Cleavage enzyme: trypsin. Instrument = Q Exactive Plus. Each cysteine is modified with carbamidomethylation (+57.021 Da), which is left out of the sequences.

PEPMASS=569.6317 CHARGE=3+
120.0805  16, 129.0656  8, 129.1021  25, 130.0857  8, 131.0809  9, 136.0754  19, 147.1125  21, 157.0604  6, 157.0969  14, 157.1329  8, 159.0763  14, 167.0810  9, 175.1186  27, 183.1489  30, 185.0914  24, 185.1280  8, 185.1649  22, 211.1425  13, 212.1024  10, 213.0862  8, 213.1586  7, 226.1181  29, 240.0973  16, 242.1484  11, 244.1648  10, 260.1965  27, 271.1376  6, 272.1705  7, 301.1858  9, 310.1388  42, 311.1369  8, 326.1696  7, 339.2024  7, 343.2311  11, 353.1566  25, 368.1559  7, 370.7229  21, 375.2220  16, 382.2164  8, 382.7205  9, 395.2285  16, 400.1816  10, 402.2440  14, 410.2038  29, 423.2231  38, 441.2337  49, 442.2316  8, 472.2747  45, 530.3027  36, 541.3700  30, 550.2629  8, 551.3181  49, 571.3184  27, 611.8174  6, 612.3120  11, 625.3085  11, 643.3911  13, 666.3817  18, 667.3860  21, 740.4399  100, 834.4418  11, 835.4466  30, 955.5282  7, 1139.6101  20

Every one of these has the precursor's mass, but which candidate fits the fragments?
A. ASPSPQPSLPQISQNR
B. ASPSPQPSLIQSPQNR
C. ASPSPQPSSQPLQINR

C, sequence ASPSPQPSSQPLQINR. The b and y ions that match come to 4 for A, 4 for B and 9 for C.

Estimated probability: 99%
Peak labels:
740.4399 y6
530.3027 y4
410.2038 int. PSPQ
175.1186 y1
370.7229 y6++
1139.6101 y10
402.2440 y3
159.0763 b2
643.3911 y5
400.1816 int. QPSS
131.0809 a2
550.2629 b6-H2O
339.2024 int. QPL
955.5282 y8